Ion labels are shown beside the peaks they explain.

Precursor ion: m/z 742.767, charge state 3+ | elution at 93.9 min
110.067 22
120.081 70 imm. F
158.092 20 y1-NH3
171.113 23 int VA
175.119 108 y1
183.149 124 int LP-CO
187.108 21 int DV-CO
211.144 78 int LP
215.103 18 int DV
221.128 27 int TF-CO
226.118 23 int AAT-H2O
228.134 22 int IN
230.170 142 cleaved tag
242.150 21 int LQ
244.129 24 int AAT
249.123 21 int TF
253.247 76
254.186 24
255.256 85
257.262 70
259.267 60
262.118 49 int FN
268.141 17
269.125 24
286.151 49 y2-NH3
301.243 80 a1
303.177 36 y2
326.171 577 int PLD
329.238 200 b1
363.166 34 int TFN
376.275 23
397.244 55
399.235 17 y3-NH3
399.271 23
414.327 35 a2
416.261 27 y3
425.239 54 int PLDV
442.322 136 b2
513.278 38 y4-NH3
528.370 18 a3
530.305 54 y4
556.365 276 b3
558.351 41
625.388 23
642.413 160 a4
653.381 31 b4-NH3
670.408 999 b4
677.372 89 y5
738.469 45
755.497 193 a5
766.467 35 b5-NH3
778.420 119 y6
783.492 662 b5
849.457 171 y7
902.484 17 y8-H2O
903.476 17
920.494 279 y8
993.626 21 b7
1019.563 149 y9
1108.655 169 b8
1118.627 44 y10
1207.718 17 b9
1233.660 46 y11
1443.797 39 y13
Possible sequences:
* (tmt)-VINNLPLDVVAATFNLQR (0.99)
Molecular formula: C98[13C]4H169N26[15N]O28
Calculated monoisotopic mass: 2225.2735 Da
Observed mass: 2225.279 Da

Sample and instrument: Material from Lathyrus oleraceus subsp. oleraceus was analysed. The sample: material: seed protein isolate. Enzyme used for proteolysis: trypsin. Acquisition instrument: Q Exactive.